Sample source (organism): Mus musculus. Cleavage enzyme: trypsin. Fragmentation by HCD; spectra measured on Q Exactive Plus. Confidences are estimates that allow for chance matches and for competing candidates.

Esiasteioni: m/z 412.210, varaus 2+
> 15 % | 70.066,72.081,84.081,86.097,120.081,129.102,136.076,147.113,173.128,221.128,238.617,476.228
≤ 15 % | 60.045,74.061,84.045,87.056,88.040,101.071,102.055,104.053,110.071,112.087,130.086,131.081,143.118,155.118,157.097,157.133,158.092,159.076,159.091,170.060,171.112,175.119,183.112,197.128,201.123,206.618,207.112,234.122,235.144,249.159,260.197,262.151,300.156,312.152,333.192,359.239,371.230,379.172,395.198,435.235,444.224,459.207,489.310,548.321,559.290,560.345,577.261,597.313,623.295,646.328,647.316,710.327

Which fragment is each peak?
175.12 -> y1 +R; 379.17 -> y3 +M(+15.99)G; 476.23 -> y4 +P; 238.62 -> y4^2; 623.30 -> y5 +F; 312.15 -> y5^2; 710.33 -> y6 +S; 201.12 -> b2 +LS; 158.09 -> y1-17; 206.62 -> y4-64^2; 646.33 -> y6-64; 183.11 -> b2-18; 173.13 -> a2; 60.05 -> Imm-S; 70.07 -> Imm-P; 86.10 -> Imm-L/I; 104.05 -> Imm-M; 112.09 -> Imm-R-17; 120.08 -> Imm-F

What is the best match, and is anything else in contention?
#1 LSFPM(+15.99)GR [0.99]

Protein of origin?
Synaptojanin-1 (Synj1, Q8CHC4), residues 711 to 717 (not unique: other genes encoding it, 1).

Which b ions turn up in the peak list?
b2.